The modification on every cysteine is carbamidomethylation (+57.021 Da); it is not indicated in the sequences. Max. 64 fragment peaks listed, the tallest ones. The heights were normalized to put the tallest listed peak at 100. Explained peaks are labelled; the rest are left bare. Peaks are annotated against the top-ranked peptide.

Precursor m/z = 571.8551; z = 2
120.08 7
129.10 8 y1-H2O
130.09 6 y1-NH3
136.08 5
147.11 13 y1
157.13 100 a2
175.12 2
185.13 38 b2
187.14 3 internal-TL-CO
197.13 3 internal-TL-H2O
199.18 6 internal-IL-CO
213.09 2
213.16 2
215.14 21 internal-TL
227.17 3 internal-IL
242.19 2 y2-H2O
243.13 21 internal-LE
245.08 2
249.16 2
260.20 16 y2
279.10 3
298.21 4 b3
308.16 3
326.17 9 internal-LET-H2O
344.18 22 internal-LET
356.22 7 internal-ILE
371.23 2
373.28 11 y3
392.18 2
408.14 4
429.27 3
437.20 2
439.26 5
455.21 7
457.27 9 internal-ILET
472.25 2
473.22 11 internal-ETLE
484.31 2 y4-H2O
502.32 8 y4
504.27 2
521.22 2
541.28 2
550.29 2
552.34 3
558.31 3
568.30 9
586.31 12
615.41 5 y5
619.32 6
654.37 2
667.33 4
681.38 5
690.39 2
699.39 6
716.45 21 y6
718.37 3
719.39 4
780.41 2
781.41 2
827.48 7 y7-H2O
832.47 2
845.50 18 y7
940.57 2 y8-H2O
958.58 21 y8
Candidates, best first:
1. AILETLEILK - 0.99
Mods: none | Formula: C53H95N11O16 | Matched intensity: 76% | Bonds covered: 8 of 9 | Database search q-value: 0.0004 | Organism: Spodoptera frugiperda | Neutral mass: 1141.696 Da | Residues the ladder does not order: A1-I2

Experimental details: The study's record names Spodoptera frugiperda and Trichoplusia ni. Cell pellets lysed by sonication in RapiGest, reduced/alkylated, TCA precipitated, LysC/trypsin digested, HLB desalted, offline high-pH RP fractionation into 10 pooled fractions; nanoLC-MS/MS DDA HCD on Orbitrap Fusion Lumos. Recorded for this sample: strain: Sf21; material: cells; extract: tryptic peptides, high pH reversed-phase prefractionated; method: MaxQuant Andromeda peak list, HCD FTMS. Peptides were produced with trypsin as the protease. Note that fragments of known charge are reported as if singly charged.